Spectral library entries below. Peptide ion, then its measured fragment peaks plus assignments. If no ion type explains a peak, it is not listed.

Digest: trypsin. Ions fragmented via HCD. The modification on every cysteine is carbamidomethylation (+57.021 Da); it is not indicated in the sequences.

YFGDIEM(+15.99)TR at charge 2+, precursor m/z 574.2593
(120.081;0.950) <immonium F>
(136.076;1.000) <immonium Y>
(283.145;0.372) <a2>
(311.139;0.120) <b2>
(368.159;0.060) <b3>
(552.250;0.096) <y4>
(773.380;0.206) <y7-CH4SO>
(837.377;0.174) <y7>
(920.445;0.055) <y8-CH4SO>
(984.457;0.056) <y8>
Probability: 0.99

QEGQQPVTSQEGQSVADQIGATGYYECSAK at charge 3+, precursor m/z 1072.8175
(101.071;0.077) <a1>
(186.088;0.073) <GQ internal>
(244.092;0.089) <DQ internal>
(258.108;0.059) <b2>
(297.119;0.116) <b3-H2O>
(305.181;0.087) <y3>
(315.129;0.183) <b3>
(425.175;0.063) <b4-H2O>
(426.162;0.109) <b4-NH3>
(443.187;0.168) <b4>
(465.212;0.181) <y4>
(553.234;0.114) <b5-H2O>
(554.220;0.245) <b5-NH3>
(571.247;0.337) <b5>
(594.251;0.126) <y5>
(642.311;0.063) <PVTSQE internal>
(749.361;0.061) <b7-H2O>
(750.344;0.071) <b7-NH3>
(757.316;0.174) <y6>
(767.370;0.230) <b7>
(868.419;0.132) <b8>
(920.384;0.105) <y7>
(955.446;0.069) <b9>
(977.400;0.377) <y8>
(1078.448;0.335) <y9>
(1149.486;0.183) <y10>
(1188.502;0.086) <y11-H2O>
(1206.508;1.000) <y11>
(1319.589;0.205) <y12>
(1397.616;0.056) <b13>
(1633.711;0.105) <y15>
Probability: 0.99